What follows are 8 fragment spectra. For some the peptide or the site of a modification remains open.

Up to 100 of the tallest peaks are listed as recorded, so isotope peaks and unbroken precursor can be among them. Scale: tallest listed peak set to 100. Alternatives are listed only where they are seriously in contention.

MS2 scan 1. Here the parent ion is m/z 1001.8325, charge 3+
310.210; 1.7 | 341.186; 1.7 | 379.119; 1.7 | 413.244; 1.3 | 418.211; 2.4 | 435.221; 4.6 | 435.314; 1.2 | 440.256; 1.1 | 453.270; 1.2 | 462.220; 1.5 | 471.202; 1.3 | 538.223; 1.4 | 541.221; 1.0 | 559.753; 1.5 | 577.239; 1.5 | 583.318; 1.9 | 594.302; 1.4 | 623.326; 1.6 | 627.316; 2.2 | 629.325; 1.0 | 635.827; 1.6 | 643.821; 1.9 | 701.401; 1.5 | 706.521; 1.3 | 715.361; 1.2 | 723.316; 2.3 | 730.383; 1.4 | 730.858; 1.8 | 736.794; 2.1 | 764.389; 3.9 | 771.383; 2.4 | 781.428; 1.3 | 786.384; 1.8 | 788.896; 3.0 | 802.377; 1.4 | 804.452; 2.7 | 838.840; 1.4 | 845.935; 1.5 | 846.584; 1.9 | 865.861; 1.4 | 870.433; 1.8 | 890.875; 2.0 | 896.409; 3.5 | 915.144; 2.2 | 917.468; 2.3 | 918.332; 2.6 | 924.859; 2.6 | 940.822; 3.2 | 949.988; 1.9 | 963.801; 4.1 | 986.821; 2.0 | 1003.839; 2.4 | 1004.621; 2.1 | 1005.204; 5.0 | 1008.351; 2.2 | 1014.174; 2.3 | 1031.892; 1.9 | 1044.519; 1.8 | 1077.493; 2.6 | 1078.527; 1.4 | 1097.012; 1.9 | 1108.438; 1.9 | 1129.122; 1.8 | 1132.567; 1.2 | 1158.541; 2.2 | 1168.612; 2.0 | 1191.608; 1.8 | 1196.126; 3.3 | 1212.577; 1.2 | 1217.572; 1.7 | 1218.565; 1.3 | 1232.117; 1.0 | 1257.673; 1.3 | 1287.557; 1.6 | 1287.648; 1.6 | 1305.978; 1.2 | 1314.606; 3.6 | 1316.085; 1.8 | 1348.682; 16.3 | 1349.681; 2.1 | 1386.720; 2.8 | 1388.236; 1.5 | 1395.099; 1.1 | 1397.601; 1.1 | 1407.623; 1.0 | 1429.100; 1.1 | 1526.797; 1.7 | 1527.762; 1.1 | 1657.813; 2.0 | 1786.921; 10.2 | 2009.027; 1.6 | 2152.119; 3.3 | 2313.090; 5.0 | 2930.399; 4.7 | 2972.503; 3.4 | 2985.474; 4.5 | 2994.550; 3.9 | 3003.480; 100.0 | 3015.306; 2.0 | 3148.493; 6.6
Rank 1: YASIC[+57.0215]QQN[-17.0265]GIVPIVEPEILPDGDHDLK - less likely, 25% / YASIC[+57.0215]QQ[-17.0265]NGIVPIVEPEILPDGDHDLK - less likely, 10% / something unlisted - more likely than not, 65%
Same sequence; the site is what is uncertain.
Ion assignments (best match): y5 (627.316), y8 (896.409), y12 (1348.682), y14^2+ (788.896), y16 (1786.921), b4 (435.221), b6 (723.316), b11 (1217.572), b12 (1314.606), b14 (1526.797), y13-NH3^2+ (730.858), y21-NH3^2+ (1132.567), y22-H2O^2+ (1196.126), b5-H2O (577.239), p (3003.480), b11 isotope (1218.565), y12 isotope (1349.681)

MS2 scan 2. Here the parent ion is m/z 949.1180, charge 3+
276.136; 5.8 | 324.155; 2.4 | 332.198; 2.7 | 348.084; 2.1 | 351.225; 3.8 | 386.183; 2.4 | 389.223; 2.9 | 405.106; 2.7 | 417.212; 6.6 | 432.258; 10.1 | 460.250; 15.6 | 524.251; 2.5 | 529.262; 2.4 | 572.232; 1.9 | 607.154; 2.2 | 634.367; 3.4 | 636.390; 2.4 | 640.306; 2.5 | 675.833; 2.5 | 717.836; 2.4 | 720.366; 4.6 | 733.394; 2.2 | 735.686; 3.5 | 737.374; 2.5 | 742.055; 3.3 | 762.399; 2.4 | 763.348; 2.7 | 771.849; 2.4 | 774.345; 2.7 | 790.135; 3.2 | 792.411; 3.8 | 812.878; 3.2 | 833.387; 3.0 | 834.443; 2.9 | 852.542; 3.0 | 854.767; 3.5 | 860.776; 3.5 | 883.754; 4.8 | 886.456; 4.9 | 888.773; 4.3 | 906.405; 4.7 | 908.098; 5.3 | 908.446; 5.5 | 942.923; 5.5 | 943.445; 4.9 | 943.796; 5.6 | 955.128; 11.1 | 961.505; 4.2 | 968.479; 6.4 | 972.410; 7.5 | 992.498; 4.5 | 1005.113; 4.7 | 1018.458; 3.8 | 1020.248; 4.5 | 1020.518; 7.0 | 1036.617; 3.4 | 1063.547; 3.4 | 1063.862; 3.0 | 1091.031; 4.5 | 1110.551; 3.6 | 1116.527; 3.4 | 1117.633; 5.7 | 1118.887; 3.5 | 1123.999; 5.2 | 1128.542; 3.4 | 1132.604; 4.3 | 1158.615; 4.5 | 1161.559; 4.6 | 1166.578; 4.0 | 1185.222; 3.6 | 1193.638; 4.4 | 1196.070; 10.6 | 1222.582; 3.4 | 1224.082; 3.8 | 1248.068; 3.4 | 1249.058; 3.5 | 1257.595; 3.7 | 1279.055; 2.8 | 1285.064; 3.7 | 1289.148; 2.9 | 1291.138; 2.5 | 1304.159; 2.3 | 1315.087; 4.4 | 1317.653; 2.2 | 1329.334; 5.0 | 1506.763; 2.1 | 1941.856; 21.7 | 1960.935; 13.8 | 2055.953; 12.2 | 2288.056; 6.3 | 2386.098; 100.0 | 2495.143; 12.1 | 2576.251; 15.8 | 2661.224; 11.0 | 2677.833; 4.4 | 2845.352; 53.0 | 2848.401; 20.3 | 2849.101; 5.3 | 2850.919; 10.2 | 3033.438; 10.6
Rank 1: ALFQPSFLGMESC[+57.0215]GIHETTFNSIMK - highly likely, 85% / something unlisted - less likely, 15%
Precursor mass error: +1.3 ppm
Ion assignments: y14^2+ (812.878), y16^2+ (942.923), y17 (1941.856), y21 (2386.098), y23 (2661.224), b3 (332.198), y22-NH3^2+ (1249.058), p-NH3^3+ (943.445), p (2845.352), int. LFQ (389.223)

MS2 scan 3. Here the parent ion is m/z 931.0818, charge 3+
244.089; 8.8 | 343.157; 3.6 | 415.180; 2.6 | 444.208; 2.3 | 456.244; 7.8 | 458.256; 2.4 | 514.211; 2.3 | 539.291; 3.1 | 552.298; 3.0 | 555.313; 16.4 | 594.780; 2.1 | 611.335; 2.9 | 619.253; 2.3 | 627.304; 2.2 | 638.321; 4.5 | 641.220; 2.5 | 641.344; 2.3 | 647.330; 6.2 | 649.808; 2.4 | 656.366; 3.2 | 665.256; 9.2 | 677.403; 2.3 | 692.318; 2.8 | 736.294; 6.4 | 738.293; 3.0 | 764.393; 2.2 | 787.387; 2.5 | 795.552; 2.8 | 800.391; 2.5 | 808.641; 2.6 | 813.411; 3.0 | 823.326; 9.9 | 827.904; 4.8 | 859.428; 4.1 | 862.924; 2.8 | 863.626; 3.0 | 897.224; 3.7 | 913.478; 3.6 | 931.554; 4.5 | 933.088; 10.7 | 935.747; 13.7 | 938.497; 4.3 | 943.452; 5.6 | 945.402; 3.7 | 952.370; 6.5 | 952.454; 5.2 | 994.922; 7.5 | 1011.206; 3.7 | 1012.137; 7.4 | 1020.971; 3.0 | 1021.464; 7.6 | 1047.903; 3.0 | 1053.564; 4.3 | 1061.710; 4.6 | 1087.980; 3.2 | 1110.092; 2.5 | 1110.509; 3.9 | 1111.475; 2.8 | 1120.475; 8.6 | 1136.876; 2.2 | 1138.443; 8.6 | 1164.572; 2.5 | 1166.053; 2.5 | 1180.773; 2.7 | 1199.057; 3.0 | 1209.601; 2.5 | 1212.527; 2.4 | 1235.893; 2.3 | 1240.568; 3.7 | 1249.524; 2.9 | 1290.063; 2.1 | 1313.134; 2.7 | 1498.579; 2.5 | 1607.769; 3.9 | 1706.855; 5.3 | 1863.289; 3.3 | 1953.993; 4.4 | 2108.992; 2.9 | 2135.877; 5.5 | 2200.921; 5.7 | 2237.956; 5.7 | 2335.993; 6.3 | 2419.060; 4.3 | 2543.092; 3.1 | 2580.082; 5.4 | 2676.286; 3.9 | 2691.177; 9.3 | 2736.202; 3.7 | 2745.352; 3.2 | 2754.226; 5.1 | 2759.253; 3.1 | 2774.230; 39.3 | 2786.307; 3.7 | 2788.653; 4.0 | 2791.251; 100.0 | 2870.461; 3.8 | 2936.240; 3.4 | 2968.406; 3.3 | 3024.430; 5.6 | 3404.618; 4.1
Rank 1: LVNEVTEFAK[+162.0528]TC[+57.0215]VADESAENC[+57.0215]DK - more likely than not, 80% / something unlisted - less likely, 20%
Ion assignments: y5 (665.256), y6 (736.294), y7 (823.326), y8 (952.370), y10 (1138.443), y11^2+ (619.253), y13 (1498.579), y17 (2135.877), y19 (2335.993), b4 (456.244), b5 (555.313), b6 (656.366), b10^2+ (647.330), b14^2+ (862.924), y16-H2O^2+ (994.922), b10-H2O^2+ (638.321), b18-H2O (2108.992), int. VADE (415.180), int. NEVT (444.208)

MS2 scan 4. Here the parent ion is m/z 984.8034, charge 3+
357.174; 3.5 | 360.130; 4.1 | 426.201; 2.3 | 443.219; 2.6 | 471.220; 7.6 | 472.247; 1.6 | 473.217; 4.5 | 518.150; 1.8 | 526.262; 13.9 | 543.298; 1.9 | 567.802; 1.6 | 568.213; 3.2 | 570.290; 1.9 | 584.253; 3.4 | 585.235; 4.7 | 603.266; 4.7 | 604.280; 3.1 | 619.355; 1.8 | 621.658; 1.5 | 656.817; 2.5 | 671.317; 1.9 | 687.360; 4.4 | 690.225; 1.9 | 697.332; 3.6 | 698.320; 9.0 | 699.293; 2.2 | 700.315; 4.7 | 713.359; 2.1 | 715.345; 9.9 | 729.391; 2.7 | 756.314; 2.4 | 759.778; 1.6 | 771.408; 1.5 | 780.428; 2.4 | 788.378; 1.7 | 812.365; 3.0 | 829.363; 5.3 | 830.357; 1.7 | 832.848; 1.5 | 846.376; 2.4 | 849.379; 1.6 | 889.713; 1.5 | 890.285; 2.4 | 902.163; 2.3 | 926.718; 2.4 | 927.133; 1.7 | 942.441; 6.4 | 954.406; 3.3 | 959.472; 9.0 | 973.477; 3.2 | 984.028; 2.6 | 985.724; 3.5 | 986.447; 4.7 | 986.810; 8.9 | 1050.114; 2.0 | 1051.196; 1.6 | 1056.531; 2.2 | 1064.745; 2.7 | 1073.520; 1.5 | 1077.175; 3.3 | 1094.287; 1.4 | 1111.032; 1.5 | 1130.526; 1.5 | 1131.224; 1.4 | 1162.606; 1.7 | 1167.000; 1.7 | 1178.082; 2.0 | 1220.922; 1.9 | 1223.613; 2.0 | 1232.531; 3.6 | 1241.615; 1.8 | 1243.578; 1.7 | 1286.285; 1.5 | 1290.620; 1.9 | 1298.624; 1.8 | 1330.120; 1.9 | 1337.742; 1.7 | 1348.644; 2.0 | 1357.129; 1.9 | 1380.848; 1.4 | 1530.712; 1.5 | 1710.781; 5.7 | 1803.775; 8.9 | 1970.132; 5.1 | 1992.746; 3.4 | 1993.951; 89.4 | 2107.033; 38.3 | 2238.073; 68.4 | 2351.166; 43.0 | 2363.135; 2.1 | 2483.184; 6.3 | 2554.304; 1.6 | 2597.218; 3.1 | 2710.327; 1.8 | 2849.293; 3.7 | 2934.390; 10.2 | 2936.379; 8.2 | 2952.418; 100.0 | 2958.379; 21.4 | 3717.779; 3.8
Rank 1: LENNMLMLPSVRPQDAGTYVC[+57.0215]TATNR[+0.9840] - highly likely, 90%
Precursor mass error: -1.9 ppm
Ion assignments: y15 (1710.781), y18 (1993.951), y19 (2107.033), y20 (2238.073), y21 (2351.166), y22^2+ (1241.615), y23^2+ (1298.624), y24 (2710.327), b3 (357.174), b4 (471.220), b6 (715.345), b7 (846.376), b8 (959.472), b9 (1056.531), y20-NH3^2+ (1111.032), b5-H2O (584.253), b5-NH3 (585.235), b6-H2O (697.332), b6-NH3 (698.320), b7-NH3 (829.363), b8-NH3 (942.441), p (2952.418), int. NNML (473.217)

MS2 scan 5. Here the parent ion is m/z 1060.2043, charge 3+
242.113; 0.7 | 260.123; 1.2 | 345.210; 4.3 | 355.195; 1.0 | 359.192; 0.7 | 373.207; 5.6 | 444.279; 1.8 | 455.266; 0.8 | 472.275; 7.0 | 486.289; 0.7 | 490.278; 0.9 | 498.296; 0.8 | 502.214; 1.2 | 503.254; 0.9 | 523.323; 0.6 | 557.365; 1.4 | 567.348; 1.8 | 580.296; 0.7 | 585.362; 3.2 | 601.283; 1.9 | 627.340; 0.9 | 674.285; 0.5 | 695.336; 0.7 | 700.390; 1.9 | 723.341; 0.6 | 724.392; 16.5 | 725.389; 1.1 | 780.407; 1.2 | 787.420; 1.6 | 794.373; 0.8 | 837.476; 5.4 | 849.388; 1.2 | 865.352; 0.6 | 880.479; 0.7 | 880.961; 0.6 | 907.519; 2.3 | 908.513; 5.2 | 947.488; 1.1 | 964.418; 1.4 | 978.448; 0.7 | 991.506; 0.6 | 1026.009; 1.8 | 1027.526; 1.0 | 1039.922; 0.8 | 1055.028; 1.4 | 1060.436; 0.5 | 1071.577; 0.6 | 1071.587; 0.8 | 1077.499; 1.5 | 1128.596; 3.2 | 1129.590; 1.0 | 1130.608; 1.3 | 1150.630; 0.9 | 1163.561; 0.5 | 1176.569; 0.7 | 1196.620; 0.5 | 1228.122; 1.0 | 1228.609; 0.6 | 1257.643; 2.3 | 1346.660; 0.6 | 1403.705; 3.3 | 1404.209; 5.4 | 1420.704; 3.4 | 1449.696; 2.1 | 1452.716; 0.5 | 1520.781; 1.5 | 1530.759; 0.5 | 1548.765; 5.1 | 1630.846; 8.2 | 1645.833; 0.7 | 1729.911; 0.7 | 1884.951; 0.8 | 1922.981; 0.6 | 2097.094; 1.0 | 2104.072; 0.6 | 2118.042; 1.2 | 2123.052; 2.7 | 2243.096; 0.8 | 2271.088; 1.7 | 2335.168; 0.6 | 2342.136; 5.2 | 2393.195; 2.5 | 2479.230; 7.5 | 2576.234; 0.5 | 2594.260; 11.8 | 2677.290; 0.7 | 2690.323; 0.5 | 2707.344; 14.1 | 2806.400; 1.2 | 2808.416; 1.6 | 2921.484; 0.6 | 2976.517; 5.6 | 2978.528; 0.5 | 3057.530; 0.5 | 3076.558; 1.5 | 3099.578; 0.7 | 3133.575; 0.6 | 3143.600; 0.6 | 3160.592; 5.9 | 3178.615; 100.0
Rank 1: TTGIVLDSGD[-18.0106]GVTHNVPIYEGYALPHAIMR - about even, 55% / TTGIVLDSGDGVT[-18.0106]HNVPIYEGYALPHAIMR - less likely, 20% / something unlisted - less likely, 25%
Same sequence; the site is what is uncertain.
Ion assignments (best match): y4 (490.278), y5 (627.340), y6 (724.392), y7 (837.476), y8 (908.513), y9 (1071.577), y10 (1128.596), y11 (1257.643), y12 (1420.704), y14 (1630.846), y15 (1729.911), y21 (2335.168), y23 (2479.230), y24 (2594.260), y25 (2707.344), y26 (2806.400), y26^2+ (1403.705), y28 (2976.517), b3 (260.123), b4 (373.207), b5 (472.275), b6 (585.362), b7 (700.390), b8 (787.420), b15 (1449.696), b16 (1548.765), b17 (1645.833), b20^2+ (1026.009), b22 (2271.088), b23 (2342.136), b24^2+ (1228.122), y24-H2O (2576.234), y25-NH3 (2690.323), b3-H2O (242.113), b4-H2O (355.195), b6-H2O (567.348), b16-H2O (1530.759), a5 (444.279), a6 (557.365), a16 (1520.781), a22 (2243.096), p (3178.615), int. PIYE (503.254), y6 isotope (725.389), y10 isotope (1129.590), y26^2+ isotope (1404.209)

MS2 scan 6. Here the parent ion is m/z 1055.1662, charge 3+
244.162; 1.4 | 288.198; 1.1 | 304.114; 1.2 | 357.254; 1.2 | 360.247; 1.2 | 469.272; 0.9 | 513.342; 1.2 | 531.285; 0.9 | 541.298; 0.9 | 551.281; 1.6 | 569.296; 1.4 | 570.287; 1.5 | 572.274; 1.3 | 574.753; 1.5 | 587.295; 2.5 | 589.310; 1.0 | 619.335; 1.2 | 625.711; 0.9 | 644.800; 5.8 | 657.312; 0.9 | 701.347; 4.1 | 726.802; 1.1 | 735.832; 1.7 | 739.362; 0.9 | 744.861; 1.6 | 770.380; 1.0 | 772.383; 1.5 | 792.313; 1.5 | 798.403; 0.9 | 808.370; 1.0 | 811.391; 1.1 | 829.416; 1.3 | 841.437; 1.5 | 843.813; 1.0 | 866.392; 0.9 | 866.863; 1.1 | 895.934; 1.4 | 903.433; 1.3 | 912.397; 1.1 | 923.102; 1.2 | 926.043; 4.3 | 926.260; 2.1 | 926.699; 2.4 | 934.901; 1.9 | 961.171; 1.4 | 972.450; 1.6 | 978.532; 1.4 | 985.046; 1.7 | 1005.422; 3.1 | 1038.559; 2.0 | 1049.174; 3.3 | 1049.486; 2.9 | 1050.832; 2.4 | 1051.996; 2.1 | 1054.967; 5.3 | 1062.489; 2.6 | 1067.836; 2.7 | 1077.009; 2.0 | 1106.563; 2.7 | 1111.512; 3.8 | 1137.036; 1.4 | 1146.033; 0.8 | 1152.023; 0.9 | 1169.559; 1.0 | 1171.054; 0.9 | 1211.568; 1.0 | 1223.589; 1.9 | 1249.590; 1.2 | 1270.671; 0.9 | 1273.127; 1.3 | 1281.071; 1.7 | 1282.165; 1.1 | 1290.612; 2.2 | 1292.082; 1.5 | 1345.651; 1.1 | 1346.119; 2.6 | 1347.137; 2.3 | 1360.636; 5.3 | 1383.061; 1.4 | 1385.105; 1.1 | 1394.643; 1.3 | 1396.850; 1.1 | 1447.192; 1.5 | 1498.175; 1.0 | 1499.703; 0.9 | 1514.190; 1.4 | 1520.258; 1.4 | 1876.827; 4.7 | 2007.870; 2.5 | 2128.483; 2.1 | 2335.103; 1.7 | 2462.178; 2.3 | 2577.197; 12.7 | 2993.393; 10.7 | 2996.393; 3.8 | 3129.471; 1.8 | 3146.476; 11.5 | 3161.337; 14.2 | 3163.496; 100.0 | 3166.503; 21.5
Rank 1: AVTDSINQLITMC[+57.0215]TQQAPGQKEC[+57.0215]DN[+0.9840]ALR - more likely than not, 65% / AVTDSINQLITMC[+57.0215]TQQAPGQ[+0.9840]KEC[+57.0215]DNALR - less likely, 20% / something unlisted - less likely, 15%
Same sequence; the site is what is uncertain.
Ion assignments (best match): y2 (288.198), y11^2+ (644.800), y14^2+ (808.370), y16 (1876.827), y17 (2007.870), y19^2+ (1111.512), y20 (2335.103), y22 (2577.197), y23^2+ (1345.651), y26 (2993.393), b6 (587.295), b7 (701.347), b8 (829.416), y5-NH3 (572.274), y13-NH3^2+ (735.832), b6-H2O (569.296), b8-H2O (811.391), b10-NH3 (1038.559), b25-NH3^2+ (1394.643), a3 (244.162), p-H2O^3+ (1049.174), p-NH3^3+ (1049.486), p (3163.496), int. TDS (304.114)

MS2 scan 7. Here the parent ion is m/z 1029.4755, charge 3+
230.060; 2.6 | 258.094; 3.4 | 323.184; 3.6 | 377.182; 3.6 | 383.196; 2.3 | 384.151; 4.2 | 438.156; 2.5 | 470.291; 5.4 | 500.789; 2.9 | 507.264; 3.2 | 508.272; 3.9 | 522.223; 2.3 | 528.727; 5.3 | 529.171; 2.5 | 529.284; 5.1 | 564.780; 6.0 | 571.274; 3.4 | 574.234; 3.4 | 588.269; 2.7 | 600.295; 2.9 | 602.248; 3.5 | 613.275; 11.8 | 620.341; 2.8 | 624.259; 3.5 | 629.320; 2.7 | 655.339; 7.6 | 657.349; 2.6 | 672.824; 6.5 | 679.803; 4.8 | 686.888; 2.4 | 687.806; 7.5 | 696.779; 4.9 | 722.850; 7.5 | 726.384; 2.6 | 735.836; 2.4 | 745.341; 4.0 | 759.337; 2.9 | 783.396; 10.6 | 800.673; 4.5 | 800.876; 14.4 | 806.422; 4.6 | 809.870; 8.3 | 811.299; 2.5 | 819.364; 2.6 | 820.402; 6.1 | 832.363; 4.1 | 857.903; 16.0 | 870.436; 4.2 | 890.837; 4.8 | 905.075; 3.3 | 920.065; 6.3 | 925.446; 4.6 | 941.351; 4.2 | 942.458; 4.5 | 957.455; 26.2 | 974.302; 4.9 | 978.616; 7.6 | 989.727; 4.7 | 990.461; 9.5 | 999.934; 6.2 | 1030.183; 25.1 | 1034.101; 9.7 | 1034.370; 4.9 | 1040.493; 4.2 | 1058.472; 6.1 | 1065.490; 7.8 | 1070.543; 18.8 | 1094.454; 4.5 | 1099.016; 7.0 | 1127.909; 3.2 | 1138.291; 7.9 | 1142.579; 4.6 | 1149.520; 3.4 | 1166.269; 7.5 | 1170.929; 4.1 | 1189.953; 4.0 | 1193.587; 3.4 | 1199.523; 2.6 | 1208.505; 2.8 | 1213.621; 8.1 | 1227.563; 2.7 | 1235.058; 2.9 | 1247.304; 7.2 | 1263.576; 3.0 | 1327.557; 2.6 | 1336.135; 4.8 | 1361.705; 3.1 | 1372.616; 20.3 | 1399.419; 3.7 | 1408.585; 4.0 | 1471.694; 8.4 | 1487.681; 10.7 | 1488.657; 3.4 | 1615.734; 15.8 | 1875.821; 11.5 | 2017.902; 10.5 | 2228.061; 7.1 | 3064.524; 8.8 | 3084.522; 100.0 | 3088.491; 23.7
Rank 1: no confident match

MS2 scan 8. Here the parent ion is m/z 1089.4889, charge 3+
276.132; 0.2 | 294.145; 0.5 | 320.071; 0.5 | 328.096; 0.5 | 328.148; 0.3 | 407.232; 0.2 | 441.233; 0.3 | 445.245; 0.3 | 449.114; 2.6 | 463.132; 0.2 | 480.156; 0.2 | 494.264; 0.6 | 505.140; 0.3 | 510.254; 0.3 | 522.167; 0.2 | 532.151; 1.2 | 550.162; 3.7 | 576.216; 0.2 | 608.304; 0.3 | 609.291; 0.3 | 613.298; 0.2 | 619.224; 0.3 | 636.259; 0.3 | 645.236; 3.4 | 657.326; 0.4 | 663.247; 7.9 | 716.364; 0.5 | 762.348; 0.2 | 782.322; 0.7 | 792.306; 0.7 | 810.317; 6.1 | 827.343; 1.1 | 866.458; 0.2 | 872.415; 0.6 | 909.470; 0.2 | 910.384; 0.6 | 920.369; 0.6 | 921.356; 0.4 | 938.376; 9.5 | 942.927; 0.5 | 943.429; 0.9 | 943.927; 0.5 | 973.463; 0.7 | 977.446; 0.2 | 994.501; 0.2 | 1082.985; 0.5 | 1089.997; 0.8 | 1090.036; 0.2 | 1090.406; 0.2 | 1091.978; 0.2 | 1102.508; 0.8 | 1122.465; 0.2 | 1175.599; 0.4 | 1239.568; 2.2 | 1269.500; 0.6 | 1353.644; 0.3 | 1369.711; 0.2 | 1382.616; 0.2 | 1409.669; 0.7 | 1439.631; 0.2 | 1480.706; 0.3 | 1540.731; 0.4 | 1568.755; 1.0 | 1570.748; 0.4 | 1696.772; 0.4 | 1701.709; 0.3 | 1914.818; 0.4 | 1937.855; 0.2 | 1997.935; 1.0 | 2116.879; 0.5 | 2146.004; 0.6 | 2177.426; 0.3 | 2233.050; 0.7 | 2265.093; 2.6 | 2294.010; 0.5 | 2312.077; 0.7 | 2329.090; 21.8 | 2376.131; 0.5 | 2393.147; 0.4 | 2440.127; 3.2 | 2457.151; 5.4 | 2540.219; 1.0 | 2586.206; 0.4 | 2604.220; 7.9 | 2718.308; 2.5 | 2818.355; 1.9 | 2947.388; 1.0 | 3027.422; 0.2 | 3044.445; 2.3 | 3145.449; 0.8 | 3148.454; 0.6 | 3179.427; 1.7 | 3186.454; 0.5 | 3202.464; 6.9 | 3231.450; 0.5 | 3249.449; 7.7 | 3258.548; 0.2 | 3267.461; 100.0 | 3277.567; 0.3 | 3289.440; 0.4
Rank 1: C[+119.0041]PETLFQPSFIGMESAGIHETTYNSIM[+15.9949]K - less likely, 35% / something unlisted - more likely than not, 65%
Ion assignments: y2 (294.145), y3 (407.232), y4 (494.264), y5 (608.304), y7 (872.415), y8 (973.463), y9 (1102.508), y10 (1239.568), y12 (1409.669), y13 (1480.706), y15 (1696.772), y17^2+ (942.927), y18 (1997.935), y21 (2329.090), y22 (2457.151), y23 (2604.220), y25 (2818.355), y26 (2947.388), y27 (3044.445), b2 (320.071), b3 (449.114), b4 (550.162), b5 (663.247), b6 (810.317), b7 (938.376), b9 (1122.465), b11 (1382.616), b12 (1439.631), b17 (1914.818), b19^2+ (1082.985), b20 (2294.010), y8-CH4SO (909.470), y21-CH4SO (2265.093), y21-NH3 (2312.077), y22-CH4SO (2393.147), y22-NH3 (2440.127), y23-CH4SO (2540.219), y23-H2O (2586.206), y27-NH3 (3027.422), b4-H2O (532.151), b5-H2O (645.236), b6-H2O (792.306), b7-H2O (920.369), b7-NH3 (921.356), a4 (522.167), a6 (782.322), a7 (910.384), int. PET (328.148), int. PETL (441.233), int. PSFI (445.245), int. PETLFQ (716.364), y17^2+ isotope (943.429), y17^2+ 2nd isotope (943.927)

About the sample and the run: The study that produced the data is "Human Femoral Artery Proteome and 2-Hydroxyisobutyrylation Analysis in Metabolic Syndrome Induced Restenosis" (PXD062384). Source species: Homo sapiens. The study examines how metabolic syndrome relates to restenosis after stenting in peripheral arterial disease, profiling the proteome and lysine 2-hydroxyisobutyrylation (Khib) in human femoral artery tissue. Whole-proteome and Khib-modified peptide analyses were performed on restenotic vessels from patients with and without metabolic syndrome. Protein digestion was performed with trypsin. Spectrometer: timsTOF Pro. Charge deconvolution was applied to those fragments whose charge was readable.